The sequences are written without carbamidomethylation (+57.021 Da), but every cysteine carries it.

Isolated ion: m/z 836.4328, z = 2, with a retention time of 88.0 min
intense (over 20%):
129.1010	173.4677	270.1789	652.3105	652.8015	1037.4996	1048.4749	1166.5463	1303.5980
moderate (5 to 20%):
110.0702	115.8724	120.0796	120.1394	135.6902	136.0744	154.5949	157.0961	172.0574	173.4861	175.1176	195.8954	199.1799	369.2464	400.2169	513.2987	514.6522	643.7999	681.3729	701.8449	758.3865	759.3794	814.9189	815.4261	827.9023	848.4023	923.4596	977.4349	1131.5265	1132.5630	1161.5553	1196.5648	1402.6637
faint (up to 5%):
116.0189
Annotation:
imm. H 110.0702
imm. F 120.0796
a1 129.1010
b1 157.0961
y1 175.1176
b2 270.1789
b3 369.2464
y10-NH3 2+ 643.7999
y10 2+ 652.3105
y11 2+ 701.8449
y12 2+ 758.3865
precursor-NH3 2+ 827.9023
y7 923.4596
y8 1037.4996
y9 1166.5463
y10 1303.5980
y11 1402.6637
Peptide call: (carb)-IIVHENWNSFTIR (80%) or something else (20%)
Measured neutral mass: 1670.851 Da

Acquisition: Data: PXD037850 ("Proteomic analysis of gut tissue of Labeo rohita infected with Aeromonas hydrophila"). organism=Labeo rohita. The sample: material: intestine tissue; treatment: vehicle (PBS injection); time: 48 hours post infection. Protein cleavage by trypsin. Acquisition: HCD on Orbitrap Fusion.